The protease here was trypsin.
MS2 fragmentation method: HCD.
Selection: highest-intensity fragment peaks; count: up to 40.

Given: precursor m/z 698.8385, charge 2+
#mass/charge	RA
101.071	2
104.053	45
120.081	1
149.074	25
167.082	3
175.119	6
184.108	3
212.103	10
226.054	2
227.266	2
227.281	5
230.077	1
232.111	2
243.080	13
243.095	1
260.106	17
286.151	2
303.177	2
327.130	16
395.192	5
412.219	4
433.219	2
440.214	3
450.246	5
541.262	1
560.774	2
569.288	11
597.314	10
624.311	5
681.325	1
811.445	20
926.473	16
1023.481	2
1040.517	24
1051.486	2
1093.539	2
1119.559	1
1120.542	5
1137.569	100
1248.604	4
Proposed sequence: MQPNDITFFQR
Posterior probability: 99%
Alternatives: n/a
Mods: none; Calculated monoisotopic mass: 1395.6605 Da; Mass error: +1.4 ppm; Intensity explained: 87%; Neutral mass: 1395.662 Da; Stretches of unproven order: M1-Q2, I6-T7
Peak labels: imm(Q) at 101.07 | imm(M) at 104.05 | imm(F) at 120.08 | y1 at 175.12 | internal-PN-CO at 184.11 | internal-PN at 212.10 | internal-ND at 230.08 | a2 at 232.11 | b2-NH3 at 243.08 | b2 at 260.11 | y2-NH3 at 286.15 | y2 at 303.18 | internal-PND at 327.13 | y3-NH3 at 433.22 | internal-PNDI at 440.21 | y3 at 450.25 | internal-PNDIT at 541.26 | y9-NH3++ at 560.77 | y9++ at 569.29 | y4 at 597.31 | y10-H2O++ at 624.31 | y6 at 811.45 | y7 at 926.47 | y8-NH3 at 1023.48 | y8 at 1040.52 | y9-H2O at 1119.56 | y9-NH3 at 1120.54 | y9 at 1137.57 | y10-NH3 at 1248.60